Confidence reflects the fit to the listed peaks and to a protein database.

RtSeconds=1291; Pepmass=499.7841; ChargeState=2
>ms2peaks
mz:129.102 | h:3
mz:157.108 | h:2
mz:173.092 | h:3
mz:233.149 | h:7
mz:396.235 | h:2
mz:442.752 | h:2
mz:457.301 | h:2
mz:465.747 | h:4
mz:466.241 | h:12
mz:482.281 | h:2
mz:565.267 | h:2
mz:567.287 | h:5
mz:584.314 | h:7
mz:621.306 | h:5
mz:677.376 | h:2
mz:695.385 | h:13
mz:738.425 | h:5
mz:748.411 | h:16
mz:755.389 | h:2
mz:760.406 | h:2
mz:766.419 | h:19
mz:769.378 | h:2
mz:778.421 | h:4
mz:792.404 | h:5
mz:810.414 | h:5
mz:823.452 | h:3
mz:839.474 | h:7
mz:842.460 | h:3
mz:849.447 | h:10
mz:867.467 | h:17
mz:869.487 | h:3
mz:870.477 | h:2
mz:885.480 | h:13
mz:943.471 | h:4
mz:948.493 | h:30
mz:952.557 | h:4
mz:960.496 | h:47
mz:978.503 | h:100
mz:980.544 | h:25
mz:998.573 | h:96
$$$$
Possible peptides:
* RPPDTKATL: near certain
Calculated monoisotopic mass: 997.5556 Da
Error: -2.0 ppm
Intensity explained: 21%
Cleavages seen: 6 of 8
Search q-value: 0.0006
From protein: Rho guanine nucleotide exchange factor TIAM2 (TIAM2, Q8IVF5)
Precursor neutral mass: 997.554 Da
Stretches of unproven order: P2-D4
Peak annotations:
y2: 233.149
y8: 842.460
b4: 466.241
b5: 567.287
b6: 695.385
b7: 766.419
b8: 867.467
b6-H2O: 677.376
b7-H2O: 748.411
a7: 738.425
a8: 839.474

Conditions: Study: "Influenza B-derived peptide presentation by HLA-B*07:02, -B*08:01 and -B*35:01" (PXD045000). The sample under study is from Homo sapiens. Sample details: strain: C1R.B*07:02; material: B-lymphoblastoid cells; genotype: transfected with HLA-B*07:02; treatment: uninfected; extract: HLA class I peptides immunopurified with W6/32 antibody; fraction: pool 8. Was there a digestion step? No, the peptides were measured without protease treatment. Acquisition was done on Q Exactive.